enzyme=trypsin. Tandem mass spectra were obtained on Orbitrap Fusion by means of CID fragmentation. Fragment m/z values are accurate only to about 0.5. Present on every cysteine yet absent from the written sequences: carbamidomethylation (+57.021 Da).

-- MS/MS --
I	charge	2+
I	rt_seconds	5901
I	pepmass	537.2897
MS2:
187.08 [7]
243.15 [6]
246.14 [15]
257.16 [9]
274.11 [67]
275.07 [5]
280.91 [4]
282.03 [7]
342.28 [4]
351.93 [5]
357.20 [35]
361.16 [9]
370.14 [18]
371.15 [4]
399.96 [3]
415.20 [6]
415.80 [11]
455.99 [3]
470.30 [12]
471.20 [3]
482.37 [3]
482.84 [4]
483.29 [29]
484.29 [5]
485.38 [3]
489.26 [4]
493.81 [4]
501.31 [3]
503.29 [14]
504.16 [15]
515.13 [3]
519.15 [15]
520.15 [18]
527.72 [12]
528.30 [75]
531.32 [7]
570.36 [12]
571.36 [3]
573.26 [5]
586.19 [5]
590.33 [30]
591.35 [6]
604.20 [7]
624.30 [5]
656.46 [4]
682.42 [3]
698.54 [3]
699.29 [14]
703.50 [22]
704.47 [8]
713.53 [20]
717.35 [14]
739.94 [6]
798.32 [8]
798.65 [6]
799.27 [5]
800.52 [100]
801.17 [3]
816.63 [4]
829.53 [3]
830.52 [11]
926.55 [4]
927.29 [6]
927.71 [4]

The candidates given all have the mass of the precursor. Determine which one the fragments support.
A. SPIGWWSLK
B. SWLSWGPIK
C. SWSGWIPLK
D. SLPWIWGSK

Selected: C, SWSGWIPLK.

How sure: 0.99
Assignments:
y(7)	800.52
precursor-H2O^2	528.30
b(2)	274.11
y(3)	357.20
y(6)	713.53
a(2)	246.14
b(6)	717.35
b(6)-H2O	699.29
y(4)	470.30
b(3)	361.16
b(5)	604.20
y(2)-NH3	243.15
b(5)-H2O	586.19
y(5)	656.46
y(8)^2	493.81
y(4) 13C	471.20